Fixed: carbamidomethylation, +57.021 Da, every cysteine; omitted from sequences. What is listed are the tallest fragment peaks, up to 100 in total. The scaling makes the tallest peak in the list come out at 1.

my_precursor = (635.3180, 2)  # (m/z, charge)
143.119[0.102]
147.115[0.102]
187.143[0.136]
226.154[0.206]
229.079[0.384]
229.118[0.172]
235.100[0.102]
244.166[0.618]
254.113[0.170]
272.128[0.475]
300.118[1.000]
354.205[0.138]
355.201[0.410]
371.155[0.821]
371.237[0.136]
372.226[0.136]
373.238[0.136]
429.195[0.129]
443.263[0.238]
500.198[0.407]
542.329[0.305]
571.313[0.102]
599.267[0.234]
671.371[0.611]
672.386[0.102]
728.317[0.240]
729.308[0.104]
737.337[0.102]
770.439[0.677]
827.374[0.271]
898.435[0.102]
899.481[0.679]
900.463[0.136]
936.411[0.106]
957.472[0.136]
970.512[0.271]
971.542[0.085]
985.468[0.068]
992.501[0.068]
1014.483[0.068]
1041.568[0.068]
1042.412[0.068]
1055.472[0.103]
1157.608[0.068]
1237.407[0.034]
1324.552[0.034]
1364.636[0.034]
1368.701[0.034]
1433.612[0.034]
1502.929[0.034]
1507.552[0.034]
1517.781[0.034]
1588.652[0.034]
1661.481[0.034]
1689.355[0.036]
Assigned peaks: y1 at 147.115, y2 at 244.166, y3 at 372.226, y4 at 443.263, y5 at 542.329, y6 at 671.371, y7 at 770.439, y8 at 899.481, y9 at 970.512, y10 at 1041.568, b2 at 229.079, b3 at 300.118, b4 at 371.155, b5 at 500.198, b6 at 599.267, b7 at 728.317, b8 at 827.374, y2-18 at 226.154, y3-17 at 355.201, a3 at 272.128, internal EV at 229.118, internal AEVE at 429.195
Peptide matches:
1. (ac)-ADAAEVEVAQPK, probability 99%
Mods: acetylation on the N-terminus | Formula: C54H88N14O21 | Calculated mass: 1268.6248 Da | Precursor mass error: -2.7 ppm | Intensity explained: 76% | Backbone bonds with an ion: 10 of 11 | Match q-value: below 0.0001

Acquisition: Experimental condition: organism: Physcomitrella patens. Proteolysis was carried out with trypsin. Instrument of acquisition: TripleTOF 5600.